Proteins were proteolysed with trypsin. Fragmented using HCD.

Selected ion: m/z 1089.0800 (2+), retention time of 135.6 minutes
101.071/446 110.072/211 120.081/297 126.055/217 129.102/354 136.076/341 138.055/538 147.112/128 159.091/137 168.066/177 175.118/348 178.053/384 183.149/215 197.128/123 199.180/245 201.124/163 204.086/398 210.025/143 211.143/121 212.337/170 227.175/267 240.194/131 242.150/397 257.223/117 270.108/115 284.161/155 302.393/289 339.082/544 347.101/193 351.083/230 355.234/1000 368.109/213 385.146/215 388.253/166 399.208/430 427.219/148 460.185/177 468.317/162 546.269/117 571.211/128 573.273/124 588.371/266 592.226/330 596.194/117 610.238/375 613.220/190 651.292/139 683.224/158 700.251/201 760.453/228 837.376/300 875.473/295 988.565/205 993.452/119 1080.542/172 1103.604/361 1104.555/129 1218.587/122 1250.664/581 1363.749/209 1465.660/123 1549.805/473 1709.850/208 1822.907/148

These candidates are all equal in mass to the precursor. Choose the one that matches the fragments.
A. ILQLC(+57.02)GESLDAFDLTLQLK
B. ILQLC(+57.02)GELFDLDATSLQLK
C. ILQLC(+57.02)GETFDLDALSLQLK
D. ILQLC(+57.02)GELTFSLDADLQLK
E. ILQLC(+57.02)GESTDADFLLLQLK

B (ILQLC(+57.02)GELFDLDATSLQLK). A count of matched b and y ions gives 9 for A, 15 for B, 10 for C, 10 for D and 9 for E.

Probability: 99%
Fragment annotation:
m/z 101.071: Q immonium
m/z 120.081: F immonium
m/z 129.102: y1-H2O
m/z 147.112: y1
m/z 199.180: a2
m/z 227.175: b2
m/z 347.101: internal C(+57.02)GE
m/z 355.234: b3
m/z 388.253: y3
m/z 460.185: internal LC(+57.02)GE
m/z 468.317: b4
m/z 588.371: y5
m/z 760.453: y7
m/z 875.473: y8
m/z 988.565: y9
m/z 1103.604: y10
m/z 1250.664: y11
m/z 1363.749: y12
m/z 1549.805: y14
m/z 1709.850: y15
m/z 1822.907: y16